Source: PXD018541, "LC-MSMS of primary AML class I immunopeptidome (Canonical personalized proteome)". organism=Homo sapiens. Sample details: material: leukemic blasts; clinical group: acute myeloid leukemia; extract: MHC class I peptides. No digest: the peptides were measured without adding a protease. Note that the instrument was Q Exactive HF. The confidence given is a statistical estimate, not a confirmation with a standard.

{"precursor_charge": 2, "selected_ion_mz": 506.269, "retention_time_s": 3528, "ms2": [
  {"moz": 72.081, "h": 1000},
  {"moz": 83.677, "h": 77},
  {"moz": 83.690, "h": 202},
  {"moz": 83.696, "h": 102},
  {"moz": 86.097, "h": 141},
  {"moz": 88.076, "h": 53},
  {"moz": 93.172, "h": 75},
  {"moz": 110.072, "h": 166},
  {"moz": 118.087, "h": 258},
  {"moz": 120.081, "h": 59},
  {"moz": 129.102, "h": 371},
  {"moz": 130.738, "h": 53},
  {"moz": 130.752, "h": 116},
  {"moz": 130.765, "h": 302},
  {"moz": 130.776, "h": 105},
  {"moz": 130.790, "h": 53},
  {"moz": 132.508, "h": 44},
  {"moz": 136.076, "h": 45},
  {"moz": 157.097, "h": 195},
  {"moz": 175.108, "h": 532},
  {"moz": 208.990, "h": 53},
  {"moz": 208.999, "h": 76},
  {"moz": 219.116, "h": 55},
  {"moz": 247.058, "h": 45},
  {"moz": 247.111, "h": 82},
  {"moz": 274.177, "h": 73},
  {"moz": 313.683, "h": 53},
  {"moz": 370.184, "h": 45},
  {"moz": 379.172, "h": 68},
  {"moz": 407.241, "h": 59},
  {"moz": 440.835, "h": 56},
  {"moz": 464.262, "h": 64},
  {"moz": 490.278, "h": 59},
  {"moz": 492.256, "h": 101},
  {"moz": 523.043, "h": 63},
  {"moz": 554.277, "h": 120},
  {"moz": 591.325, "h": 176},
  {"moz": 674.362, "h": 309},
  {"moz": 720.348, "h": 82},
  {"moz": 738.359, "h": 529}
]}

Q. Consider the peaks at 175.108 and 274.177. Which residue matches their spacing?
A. The observed gap, 99.069, agrees with the residue mass of valine (V), 99.068.

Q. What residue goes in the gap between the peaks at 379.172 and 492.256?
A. The observed gap, 113.084, agrees with the residue mass of leucine or isoleucine (L/I), 113.084.

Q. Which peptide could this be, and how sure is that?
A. SPHGLVM[Oxidation]VGV [99%]

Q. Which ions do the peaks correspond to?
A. 72.081 = imm(V), 86.097 = imm(L/I), 110.072 = imm(H), 118.087 = y1, 157.097 = a2, 175.108 = y2, 219.116 = VM[Oxidation]-CO internal, 247.111 = VM[Oxidation] internal, 274.177 = y3, 379.172 = b4, 407.241 = HGLV internal, 464.262 = a5, 492.256 = b5, 591.325 = b6, 674.362 = b7-CH4SO, 720.348 = b7-H2O, 738.359 = b7

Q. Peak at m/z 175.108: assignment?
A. m/z 175.108 is y2: the last 2 residues (GV), charge 1+.

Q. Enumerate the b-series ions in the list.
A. b4, b5, b6 and b7.

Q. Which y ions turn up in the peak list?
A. y1, y2 and y3.

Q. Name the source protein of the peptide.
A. Uncharacterized protein C3orf38 (C3orf38, Q5JPI3), residues 227 to 236.